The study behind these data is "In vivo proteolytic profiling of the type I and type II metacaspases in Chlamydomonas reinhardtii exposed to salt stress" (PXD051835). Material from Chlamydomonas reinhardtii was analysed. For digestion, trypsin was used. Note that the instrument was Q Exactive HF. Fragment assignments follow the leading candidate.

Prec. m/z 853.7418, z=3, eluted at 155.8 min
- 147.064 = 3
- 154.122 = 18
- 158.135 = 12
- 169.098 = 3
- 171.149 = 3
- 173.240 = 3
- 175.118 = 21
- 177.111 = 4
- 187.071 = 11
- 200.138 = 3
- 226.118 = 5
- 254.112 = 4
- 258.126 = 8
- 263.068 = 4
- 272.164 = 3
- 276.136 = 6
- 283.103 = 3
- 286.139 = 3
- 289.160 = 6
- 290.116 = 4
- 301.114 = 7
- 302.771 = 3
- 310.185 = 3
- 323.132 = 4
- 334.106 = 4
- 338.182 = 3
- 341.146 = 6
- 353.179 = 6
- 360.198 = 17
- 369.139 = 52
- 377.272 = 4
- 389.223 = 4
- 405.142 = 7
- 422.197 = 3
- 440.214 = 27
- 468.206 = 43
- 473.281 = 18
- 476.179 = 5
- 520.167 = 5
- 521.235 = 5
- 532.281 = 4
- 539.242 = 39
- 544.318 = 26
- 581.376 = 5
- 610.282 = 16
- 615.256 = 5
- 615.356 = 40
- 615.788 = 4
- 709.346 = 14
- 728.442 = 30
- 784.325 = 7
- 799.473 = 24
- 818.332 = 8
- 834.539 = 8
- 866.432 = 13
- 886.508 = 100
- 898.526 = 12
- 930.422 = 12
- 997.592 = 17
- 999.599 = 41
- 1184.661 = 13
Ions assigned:
  175.118 y1 +R
  289.160 y2 +N
  360.198 y3 +A
  473.281 y4 +L
  544.318 y5 +A
  615.356 y6 +A
  728.442 y7 +L
  799.473 y8 +A
  886.508 y9 +S
  999.599 y10 +I
  1184.661 y12 +GQ
  254.112 b3-NH3
  369.139 b4-NH3
  468.206 b5-NH3
  539.242 b6-NH3
  610.282 b7-NH3
  187.071 internal AD
  263.068 internal M[Oxidation]D
  286.139 internal ADV
  290.116 internal AAM[Oxidation]
  301.114 internal ADGG
  334.106 internal AM[Oxidation]D
  405.142 internal AAM[Oxidation]D
Peptide: QAADVAAM[Oxidation]DADGGDAGQISALAALANR (90%)
Modified residues: oxidation on M8; Molecular formula: C103H171N33O41S; Monoisotopic mass: 2558.2031 Da; Mass error: +0.2 ppm; Intensity explained: 67%; From protein: CP-type G domain-containing protein (CHLRE_12g533050v5, A0A2K3D4Y7); Position in protein: 94-120; Measured neutral mass: 2558.204 Da; Residues the ladder does not order: Q1-A15, G16-Q17